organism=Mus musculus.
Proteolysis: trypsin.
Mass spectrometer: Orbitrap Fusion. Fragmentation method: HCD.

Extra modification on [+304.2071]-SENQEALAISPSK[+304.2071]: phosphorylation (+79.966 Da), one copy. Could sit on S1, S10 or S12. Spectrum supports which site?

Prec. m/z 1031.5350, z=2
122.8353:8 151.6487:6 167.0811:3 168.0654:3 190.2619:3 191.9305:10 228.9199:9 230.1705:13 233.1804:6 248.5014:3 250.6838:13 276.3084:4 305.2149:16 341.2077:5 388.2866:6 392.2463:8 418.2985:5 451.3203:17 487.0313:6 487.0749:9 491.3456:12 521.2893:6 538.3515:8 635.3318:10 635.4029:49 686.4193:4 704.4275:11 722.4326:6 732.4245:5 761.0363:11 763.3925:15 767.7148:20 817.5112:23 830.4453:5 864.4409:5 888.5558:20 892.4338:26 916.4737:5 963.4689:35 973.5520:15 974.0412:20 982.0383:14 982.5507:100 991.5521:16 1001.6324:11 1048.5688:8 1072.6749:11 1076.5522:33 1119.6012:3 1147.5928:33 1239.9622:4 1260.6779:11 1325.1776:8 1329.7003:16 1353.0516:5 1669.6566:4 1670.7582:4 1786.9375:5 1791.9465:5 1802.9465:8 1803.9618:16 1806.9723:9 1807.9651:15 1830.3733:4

Ion(s) y(2) at 538.3515 and y(3) at 635.4029: match for S10, no match for S12. Ion(s) b(6) at 963.4689, b(7) at 1076.5522 and b(8) at 1147.5928: match for S10, no match for S1. S10 is the modified position, so the peptide reads [+304.2071]-SENQEALAIS[+79.9663]PSK[+304.2071].

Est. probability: 99%
Peak assignments: 305.2149 cleaved tag | 392.2463 b(1) | 451.3203 y(1) | 521.2893 b(2) | 538.3515 y(2) | 635.3318 b(3) | 635.4029 y(3) | 704.4275 y(4)-H3PO4 | 763.3925 b(4) | 817.5112 y(5)-H3PO4 | 864.4409 a(5) | 888.5558 y(6)-H3PO4 | 892.4338 b(5) | 963.4689 b(6) | 982.5507 parent-H3PO4 2+ | 1001.6324 y(7)-H3PO4 | 1072.6749 y(8)-H3PO4 | 1076.5522 b(7) | 1119.6012 a(8) | 1147.5928 b(8) | 1260.6779 b(9) | 1329.7003 b(10)-H3PO4